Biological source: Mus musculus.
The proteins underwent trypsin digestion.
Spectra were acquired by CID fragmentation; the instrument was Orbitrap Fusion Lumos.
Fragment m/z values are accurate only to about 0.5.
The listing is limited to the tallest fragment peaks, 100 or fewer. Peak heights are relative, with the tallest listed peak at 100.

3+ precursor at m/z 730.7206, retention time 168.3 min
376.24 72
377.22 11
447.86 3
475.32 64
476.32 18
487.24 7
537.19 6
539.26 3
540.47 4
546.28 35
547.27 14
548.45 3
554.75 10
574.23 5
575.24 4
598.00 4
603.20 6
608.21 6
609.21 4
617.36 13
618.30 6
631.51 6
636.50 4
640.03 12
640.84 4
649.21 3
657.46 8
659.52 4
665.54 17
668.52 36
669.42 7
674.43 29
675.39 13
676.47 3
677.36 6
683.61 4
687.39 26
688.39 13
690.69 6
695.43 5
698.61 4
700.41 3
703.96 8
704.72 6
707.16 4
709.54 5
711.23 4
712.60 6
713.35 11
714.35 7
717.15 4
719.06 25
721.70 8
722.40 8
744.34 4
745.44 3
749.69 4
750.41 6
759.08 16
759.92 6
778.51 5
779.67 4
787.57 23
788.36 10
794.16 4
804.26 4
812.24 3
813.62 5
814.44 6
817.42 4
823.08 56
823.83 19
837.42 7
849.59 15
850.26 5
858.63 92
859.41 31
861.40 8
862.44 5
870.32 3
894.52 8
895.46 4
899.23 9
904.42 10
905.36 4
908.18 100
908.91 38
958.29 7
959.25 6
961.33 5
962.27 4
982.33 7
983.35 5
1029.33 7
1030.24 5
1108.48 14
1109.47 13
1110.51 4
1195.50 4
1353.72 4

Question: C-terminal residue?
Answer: Residue: lysine (K).

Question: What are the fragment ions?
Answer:
908.18 b16++
858.63 b15++
376.24 y1
475.32 y2
823.08 b14++
668.52 b11-H2O++
546.28 y3 or a3
674.43 y5
687.39 b4
787.57 b13++
476.32 y2 13C
759.08 b12++
849.59 b15-H2O++
1108.48 b8
688.39 b4 13C
617.36 y4
675.39 y5 13C
640.03 b10-H2O++
377.22 y1 13C
554.75 b8++
904.42 b6
894.52 y7
837.42 y6
618.30 y4 13C
574.23 b3
905.36 b6 13C
1195.50 b9
1353.72 b11
895.46 y7 13C
744.34 b5

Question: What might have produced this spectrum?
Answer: (tmt)-AC(cam)LIGC(cam)GFSTGYGAAVK(tmt), almost certain, 99%